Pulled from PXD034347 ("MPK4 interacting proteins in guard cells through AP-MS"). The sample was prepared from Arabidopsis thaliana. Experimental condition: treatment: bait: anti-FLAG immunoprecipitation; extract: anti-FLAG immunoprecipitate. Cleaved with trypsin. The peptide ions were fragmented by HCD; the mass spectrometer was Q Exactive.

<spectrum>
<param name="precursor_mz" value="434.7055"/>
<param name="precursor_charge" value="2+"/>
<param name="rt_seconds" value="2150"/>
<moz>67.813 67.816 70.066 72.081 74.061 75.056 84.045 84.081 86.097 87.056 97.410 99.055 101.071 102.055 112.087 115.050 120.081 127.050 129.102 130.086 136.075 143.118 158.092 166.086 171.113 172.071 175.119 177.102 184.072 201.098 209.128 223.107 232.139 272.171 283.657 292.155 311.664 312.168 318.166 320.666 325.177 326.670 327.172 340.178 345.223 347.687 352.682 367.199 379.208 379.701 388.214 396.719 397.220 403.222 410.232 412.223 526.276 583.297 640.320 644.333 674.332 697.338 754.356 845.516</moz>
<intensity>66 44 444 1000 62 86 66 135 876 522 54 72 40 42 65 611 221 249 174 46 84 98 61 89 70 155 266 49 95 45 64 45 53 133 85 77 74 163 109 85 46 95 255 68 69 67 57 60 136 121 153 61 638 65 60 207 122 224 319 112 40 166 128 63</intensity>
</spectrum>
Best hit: GGGGGGQGGHK
Confidence: 0.99
Modified residues: none
Chemical formula: C33H53N15O13
Mass error: +2.0 ppm
Bonds covered: 5 of 10
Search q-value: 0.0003
Residues the ladder does not order: Q7-K11
Matched peaks:
526.276  y5
583.297  y6
292.155  y6²⁺
640.320  y7
320.666  y7²⁺
697.338  y8
754.356  y9
115.050  b2
172.071  b3
129.102  y1-H2O
130.086  y1-NH3
87.056  a2
84.045  imm. Q-NH3
84.081  imm. K-NH3
101.071  imm. Q